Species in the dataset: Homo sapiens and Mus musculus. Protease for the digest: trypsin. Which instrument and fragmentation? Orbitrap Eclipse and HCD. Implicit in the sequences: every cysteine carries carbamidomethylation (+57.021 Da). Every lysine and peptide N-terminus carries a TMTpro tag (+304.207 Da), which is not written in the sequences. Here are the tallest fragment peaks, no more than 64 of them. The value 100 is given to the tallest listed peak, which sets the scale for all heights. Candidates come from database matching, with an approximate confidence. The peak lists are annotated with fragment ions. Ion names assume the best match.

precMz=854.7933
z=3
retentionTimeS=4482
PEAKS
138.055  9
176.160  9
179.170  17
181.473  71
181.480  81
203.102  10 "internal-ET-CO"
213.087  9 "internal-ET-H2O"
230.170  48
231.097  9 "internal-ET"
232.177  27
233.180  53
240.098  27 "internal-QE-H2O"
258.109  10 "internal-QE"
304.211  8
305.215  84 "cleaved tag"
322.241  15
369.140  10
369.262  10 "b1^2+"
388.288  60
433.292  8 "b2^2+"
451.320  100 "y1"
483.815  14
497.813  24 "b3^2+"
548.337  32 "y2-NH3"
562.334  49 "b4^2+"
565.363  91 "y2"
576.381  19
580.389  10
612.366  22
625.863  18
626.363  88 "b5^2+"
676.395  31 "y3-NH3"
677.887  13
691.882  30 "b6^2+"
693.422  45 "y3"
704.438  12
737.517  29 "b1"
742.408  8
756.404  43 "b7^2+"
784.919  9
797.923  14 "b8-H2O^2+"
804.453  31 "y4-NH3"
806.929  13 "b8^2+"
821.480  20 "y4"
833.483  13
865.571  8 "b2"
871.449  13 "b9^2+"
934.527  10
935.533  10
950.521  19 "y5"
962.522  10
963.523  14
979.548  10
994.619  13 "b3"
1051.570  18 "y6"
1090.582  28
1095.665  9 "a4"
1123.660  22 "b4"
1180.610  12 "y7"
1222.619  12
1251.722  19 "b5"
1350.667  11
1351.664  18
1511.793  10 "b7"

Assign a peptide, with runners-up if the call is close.
KQEEQMETEQQNK 0.99

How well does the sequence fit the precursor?
The mass error is +0.1 ppm, as the calculated m/z is 854.7932.